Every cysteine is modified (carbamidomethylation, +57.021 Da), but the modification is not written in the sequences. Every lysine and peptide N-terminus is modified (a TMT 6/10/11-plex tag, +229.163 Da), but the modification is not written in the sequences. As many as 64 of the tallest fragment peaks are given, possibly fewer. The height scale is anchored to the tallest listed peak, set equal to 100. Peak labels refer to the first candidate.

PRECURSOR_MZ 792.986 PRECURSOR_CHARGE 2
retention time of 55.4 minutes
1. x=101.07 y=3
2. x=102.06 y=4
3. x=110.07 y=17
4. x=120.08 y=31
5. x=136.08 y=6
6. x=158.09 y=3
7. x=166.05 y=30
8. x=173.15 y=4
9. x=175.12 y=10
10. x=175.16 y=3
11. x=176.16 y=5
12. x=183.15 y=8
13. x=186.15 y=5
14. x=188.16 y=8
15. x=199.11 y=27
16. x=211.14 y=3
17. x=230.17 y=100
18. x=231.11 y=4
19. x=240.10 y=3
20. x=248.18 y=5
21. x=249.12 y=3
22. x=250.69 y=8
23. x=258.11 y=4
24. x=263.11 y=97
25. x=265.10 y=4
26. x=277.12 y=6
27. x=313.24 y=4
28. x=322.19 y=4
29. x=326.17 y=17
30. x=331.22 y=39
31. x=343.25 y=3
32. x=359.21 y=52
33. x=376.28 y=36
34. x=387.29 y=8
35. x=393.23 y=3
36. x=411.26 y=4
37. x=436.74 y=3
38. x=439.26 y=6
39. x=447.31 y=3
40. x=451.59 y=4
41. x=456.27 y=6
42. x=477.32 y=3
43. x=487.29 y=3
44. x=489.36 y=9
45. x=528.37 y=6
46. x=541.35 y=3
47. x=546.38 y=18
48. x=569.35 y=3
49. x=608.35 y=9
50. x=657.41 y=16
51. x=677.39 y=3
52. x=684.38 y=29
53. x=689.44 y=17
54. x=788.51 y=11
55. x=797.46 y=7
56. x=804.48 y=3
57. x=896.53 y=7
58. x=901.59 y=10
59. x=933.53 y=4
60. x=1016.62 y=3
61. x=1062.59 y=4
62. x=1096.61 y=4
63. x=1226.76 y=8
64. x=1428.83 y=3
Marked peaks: y1 at 376.28, y2 at 489.36, y3 at 546.38, y4 at 689.44, y5 at 788.51, y6 at 901.59, y7 at 1016.62, y9 at 1226.76, b1 at 359.21, b2 at 456.27, b3 at 569.35, b4 at 684.38, b5 at 797.46, b6 at 896.53, b8 at 1096.61, y3-H2O at 528.37, a1 at 331.22, a3 at 541.35, internal PID at 326.17, internal PIDI at 439.26, imm E at 102.06, cleaved tag at 230.17
Hits:
  EPIDIVE[Methyl]GIK, 90%
Calculated monoisotopic mass: 1583.9540 Da; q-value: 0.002; Source protein: Succinate--CoA ligase [ADP-forming] subunit beta, mitochondrial (Sucla2, Q9Z2I9); Precursor neutral mass: 1583.957 Da; Order taken from the database: none

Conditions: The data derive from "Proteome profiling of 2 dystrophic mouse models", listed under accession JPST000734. The sample under study is from Mus musculus. The sample: strain: C57BL/6 background; material: tibialis anterior muscle; health: mixed: healthy and Duchenne muscular dystrophy models; multiplexed genotypes: wild type, mdx, mdx52 (3 mice each); fraction: IEF fraction 39. Proteolysis was carried out with trypsin. The instrument in this experiment was Q Exactive; ions were fragmented by HCD.